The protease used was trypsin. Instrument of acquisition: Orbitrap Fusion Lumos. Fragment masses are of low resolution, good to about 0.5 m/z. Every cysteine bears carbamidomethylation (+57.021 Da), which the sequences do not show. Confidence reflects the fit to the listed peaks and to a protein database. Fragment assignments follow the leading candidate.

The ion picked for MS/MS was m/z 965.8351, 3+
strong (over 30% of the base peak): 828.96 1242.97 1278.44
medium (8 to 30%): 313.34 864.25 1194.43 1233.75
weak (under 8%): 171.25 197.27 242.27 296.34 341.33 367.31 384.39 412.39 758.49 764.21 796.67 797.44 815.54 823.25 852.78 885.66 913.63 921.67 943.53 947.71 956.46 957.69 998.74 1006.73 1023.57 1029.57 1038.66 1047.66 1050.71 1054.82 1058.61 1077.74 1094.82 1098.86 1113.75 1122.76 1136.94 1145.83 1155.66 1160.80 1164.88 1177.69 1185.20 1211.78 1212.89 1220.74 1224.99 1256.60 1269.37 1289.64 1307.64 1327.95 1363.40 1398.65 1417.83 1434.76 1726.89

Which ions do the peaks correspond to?
y9 (1177.69) | y13 (1726.89) | y13(2+) (864.25) | y14(2+) +D (921.67) | y16(2+) +YA (1038.66) | y18(2+) +TL (1145.83) | y19(2+) +P (1194.43) | y19(3+) (796.67) | y20(2+) +P (1242.97) | y20(3+) (828.96) | y21(2+) +A (1278.44) | y22(2+) +V (1327.95) | y23(2+) +A (1363.40) | b2 +VA (171.25) | b3 +A (242.27) | b4 +V (341.33) | b5 +A (412.39) | b21(2+) (1212.89) | y19-H2O(2+) (1185.20) | y20-H2O(2+) (1233.75) | y21-H2O(2+) (1269.37) | a4 (313.34)

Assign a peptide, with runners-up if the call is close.
VAAVAPPTLYADYEKEYEREQALIR
Reliability: 99%

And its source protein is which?
Titin (TTN, A0ABM5EUM0), residues 1166 to 1190.

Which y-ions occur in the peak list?
y9, y13, y14, y16, y18, y19, y20, y21, y22 and y23.

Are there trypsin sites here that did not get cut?
2, C-terminal to K15 and R19.

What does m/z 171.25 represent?
The peak at m/z 171.25 comes from b2, that is, the first 2 residues (VA), charge 1+.